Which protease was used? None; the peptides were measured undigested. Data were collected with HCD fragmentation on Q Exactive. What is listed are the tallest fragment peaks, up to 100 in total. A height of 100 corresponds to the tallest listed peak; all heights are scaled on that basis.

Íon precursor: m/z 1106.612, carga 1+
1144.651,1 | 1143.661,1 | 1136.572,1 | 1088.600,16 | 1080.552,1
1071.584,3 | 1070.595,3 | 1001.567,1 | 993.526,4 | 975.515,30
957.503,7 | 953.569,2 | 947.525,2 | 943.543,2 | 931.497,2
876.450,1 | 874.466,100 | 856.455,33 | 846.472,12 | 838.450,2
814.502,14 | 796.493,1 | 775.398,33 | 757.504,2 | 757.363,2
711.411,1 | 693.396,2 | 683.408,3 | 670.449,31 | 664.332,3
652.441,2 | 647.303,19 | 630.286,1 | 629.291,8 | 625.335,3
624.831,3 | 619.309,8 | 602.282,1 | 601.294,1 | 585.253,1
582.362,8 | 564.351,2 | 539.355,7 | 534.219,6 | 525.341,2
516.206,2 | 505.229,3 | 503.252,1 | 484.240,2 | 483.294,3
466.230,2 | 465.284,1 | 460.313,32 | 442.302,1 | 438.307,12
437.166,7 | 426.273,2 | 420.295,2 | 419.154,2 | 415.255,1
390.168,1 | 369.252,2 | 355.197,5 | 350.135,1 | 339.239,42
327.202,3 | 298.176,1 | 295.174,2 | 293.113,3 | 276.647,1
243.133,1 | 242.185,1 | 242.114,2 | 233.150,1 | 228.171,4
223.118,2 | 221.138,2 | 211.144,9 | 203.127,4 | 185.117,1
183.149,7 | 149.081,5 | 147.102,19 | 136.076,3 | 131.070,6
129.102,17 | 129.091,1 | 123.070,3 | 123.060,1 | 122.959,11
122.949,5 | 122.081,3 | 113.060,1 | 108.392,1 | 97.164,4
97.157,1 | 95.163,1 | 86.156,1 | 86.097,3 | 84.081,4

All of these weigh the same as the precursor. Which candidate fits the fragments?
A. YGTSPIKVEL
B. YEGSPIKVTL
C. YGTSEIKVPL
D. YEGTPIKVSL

Selected: B, YEGSPIKVTL. A count of matched b and y ions gives 4 for A, 13 for B, 2 for C and 5 for D.

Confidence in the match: 0.99
Identified fragments: 233.15 (y2 +TL), 460.31 (y4 +KV), 670.45 (y6 +PI), 814.50 (y8 +GS), 943.54 (y9 +E), 293.11 (b2 +YE), 350.14 (b3 +G), 437.17 (b4 +S), 534.22 (b5 +P), 647.30 (b6 +I), 775.40 (b7 +K), 874.47 (b8 +V), 975.52 (b9 +T), 442.30 (y4-H2O), 652.44 (y6-H2O), 796.49 (y8-H2O), 516.21 (b5-H2O), 629.29 (b6-H2O), 856.46 (b8-H2O), 957.50 (b9-H2O), 619.31 (a6), 846.47 (a8), 947.53 (a9), 1088.60 (parent-H2O), 183.15 (internal PI-CO), 211.14 (internal PI), 228.17 (internal KV), 242.11 (internal GSP), 242.19 (internal IK), 298.18 (internal SPI), 339.24 (internal PIK), 355.20 (internal GSPI), 426.27 (internal SPIK), 438.31 (internal PIKV), 539.36 (internal PIKVT), 84.08 (imm. K-NH3), 86.10 (imm. L/I), 136.08 (imm. Y)